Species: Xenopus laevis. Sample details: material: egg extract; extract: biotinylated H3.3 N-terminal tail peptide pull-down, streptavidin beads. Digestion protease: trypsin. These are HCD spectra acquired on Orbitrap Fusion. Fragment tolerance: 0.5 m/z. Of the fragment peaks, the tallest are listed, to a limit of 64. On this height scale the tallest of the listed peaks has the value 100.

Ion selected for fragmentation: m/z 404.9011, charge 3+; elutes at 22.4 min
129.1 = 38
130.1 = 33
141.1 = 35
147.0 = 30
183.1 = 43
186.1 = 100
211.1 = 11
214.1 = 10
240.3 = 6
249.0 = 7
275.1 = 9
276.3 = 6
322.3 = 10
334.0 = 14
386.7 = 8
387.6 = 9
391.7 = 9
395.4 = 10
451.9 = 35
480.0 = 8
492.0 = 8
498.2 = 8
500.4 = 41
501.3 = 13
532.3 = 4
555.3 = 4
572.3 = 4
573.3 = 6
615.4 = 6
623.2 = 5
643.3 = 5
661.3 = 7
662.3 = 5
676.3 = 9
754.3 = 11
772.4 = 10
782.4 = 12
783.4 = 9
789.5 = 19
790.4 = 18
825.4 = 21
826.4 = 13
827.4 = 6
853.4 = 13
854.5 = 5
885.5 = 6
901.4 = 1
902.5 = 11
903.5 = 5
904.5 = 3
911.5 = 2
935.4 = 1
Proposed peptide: NVPIIRMNGAK 0.99
Monoisotopic mass: 1211.6809 Da | Precursor error: +0.5 ppm | Matched intensity: 49% | Cleavages seen: 7 of 10 | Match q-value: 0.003
Identified fragments:
y1 +K	147.0
y3 +GA	275.1
y6 +RMN	676.3
y7 +I	789.5
y7++	395.4
y8 +I	902.5
y8++	451.9
y9++ +P	500.4
y9+++	334.0
b2 +NV	214.1
b9++	498.2
y1-H2O	129.1
y7-NH3	772.4
y8-NH3	885.5
a2	186.1
y8 13C	903.5